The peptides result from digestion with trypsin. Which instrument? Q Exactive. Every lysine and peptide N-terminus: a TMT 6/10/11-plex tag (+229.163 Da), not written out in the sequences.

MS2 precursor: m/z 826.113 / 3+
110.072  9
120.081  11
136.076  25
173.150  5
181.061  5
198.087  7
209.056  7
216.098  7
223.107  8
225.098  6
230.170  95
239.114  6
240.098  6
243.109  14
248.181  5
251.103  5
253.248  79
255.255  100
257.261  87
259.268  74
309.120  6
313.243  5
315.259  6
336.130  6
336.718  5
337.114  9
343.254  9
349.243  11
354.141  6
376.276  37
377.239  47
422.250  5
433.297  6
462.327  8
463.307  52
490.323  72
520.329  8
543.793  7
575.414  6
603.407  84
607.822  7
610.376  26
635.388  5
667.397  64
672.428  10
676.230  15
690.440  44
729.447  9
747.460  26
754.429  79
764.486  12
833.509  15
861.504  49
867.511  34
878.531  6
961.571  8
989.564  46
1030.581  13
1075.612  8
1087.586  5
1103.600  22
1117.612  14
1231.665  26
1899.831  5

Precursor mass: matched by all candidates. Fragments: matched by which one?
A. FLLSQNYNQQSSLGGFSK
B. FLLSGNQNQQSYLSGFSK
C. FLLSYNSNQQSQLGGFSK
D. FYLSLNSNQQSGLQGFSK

B - FLLSGNQNQQSYLSGFSK. How many b and y ions does each candidate match? 8 for A, 17 for B, 8 for C and 5 for D.

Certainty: confident, 99%
Labelled peaks: [(120.081, "immonium F"), (136.076, "immonium Y"), (198.087, "internal-QS-H2O"), (216.098, "internal-QS"), (223.107, "internal-SY-CO"), (230.170, "cleaved tag"), (243.109, "internal-NQ"), (251.103, "internal-SY"), (349.243, "a1"), (376.276, "y1"), (377.239, "b1"), (462.327, "a2"), (463.307, "y2"), (490.323, "b2"), (575.414, "a3"), (603.407, "b3"), (610.376, "y3"), (667.397, "y4"), (672.428, "b4-H2O"), (690.440, "b4"), (729.447, "b5-H2O"), (747.460, "b5"), (754.429, "y5"), (833.509, "a6"), (861.504, "b6"), (867.511, "y6"), (961.571, "a7"), (989.564, "b7"), (1030.581, "y7"), (1075.612, "a8"), (1103.600, "b8"), (1117.612, "y8"), (1231.665, "b9")]